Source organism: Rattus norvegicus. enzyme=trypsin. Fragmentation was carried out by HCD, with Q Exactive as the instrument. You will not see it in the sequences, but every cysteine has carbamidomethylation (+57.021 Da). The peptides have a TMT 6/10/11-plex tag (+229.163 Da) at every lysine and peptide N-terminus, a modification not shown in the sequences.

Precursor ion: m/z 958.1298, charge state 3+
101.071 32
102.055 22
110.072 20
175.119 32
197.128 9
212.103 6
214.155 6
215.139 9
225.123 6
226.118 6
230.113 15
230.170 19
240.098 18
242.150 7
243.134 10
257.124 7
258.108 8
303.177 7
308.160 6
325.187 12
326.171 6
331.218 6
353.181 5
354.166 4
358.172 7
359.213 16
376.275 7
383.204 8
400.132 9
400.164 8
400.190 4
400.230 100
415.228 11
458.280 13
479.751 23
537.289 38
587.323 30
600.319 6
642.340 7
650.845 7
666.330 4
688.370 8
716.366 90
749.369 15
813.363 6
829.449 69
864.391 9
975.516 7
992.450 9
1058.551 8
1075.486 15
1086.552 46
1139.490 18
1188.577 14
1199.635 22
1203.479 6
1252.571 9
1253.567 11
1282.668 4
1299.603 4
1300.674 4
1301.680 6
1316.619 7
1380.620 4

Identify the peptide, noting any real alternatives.
* EVEELEQLTQQLM[+15.9949]QDM[+15.9949]EHPQR - 0.99

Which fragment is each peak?
y3: 400.230
b4: 716.366
b5: 829.449
b7: 1086.552
y4: 537.289
y1: 175.119
imm(Q): 101.071
b3: 587.323
imm(E): 102.055
b8: 1199.635
imm(H): 110.072
whole tag: 230.170
internal EQ-H2O: 240.098
y9-CH4SO: 1139.490
b1: 359.213
y6-CH4SO: 749.369
internal TQ: 230.113
b2: 458.280
y10-CH4SO iso1: 1253.567
internal EL: 243.134
internal LT-H2O: 197.128
y7-CH4SO: 864.391
y10-CH4SO: 1252.571
internal LT: 215.139
y8-CH4SO: 992.450
internal EQ: 258.108
a4: 688.370
y3-NH3: 383.204
a7: 1058.551
y2: 303.177
internal TQQ: 358.172
internal QL: 242.150
internal QQ: 257.124
internal QL-CO: 214.155
internal TQ-H2O: 212.103
internal EL-H2O: 225.123
y6: 813.363
internal PQ: 226.118
a1: 331.218
y9: 1203.479
y5: 666.330
b9-H2O: 1282.668
b9: 1300.674

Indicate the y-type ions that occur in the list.
y1, y2, y3, y4, y5, y6 and y9.